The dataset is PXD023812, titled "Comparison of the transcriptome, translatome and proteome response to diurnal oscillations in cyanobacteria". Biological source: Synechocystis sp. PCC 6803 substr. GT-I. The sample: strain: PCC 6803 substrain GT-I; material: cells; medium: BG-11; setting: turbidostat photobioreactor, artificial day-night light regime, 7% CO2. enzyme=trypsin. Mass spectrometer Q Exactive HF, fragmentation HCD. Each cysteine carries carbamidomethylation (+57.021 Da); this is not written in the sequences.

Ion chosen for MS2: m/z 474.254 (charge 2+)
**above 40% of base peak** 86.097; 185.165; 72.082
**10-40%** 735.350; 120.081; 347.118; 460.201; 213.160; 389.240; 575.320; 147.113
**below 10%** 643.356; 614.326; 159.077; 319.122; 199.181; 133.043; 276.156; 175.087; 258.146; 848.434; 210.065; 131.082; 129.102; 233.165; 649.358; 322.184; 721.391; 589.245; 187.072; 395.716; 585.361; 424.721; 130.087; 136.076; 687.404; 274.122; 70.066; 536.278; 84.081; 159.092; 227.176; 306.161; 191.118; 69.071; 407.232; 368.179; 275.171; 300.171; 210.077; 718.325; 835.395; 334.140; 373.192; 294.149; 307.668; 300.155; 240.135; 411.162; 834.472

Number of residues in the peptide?
7 residues long.

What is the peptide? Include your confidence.
1) VICWLEK: almost certain, 99%

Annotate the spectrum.
72.082	immonium V
84.081	immonium K-NH3
86.097	immonium L/I
129.102	y1-H2O
130.087	y1-NH3
133.043	immonium C(cam)
147.113	y1
159.092	immonium W
185.165	a2
213.160	b2
258.146	y2-H2O
274.122	int IC
276.156	y2
300.171	int WL
319.122	int CW-CO
347.118	int CW
368.179	y5²⁺
373.192	b3
389.240	y3
424.721	y6²⁺
460.201	int ICW
575.320	y4
589.245	int CWLE
718.325	y5-NH3
735.350	y5
848.434	y6
Looks chimeric with: DAILELM[Oxidation]K (2+), giving b2 187.072, y2 294.149, b3 300.155, y3 407.232, y4 536.278, y5 649.358